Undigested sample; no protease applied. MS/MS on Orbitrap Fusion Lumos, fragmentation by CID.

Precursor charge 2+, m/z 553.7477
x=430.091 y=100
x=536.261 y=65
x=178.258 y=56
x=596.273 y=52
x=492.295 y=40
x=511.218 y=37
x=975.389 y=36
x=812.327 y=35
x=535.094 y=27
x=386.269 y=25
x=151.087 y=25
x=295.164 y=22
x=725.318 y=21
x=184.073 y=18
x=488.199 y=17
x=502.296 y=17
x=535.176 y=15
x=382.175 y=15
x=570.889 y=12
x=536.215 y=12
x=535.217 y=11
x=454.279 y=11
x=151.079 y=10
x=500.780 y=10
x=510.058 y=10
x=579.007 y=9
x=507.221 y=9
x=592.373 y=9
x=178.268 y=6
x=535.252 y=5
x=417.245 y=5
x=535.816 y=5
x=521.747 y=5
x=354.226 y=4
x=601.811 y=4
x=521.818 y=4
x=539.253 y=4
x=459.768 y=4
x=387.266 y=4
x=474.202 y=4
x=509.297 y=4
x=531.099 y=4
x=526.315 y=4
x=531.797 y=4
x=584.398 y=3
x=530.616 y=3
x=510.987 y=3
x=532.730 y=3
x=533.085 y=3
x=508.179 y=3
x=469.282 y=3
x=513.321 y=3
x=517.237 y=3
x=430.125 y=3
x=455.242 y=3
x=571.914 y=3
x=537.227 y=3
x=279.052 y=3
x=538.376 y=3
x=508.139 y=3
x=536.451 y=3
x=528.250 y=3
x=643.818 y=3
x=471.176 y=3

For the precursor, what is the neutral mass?
A neutral mass of 1105.481 Da follows from (m/z − 1.00728) × 2.

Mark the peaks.
295.164 [y2], 382.175 [b3], 511.218 [b4], 521.747 [precursor-CH4SO^2], 539.253 [y4], 596.273 [y5], 725.318 [y6], 812.327 [b7], 975.389 [b8]

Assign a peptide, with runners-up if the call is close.
FAYEGPM[+15.9949]YL (prob. 0.99)

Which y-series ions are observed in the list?
y2, y4, y5 and y6.

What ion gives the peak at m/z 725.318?
That's y6 at m/z 725.318, in other words the last 6 residues (EGPMYL), charge 1+.

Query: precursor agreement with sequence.
From the calculated m/z, 553.7468, an error of +1.6 ppm follows.

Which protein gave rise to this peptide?
RING finger protein 145 (RNF145, Q96MT1), residues 107 to 115.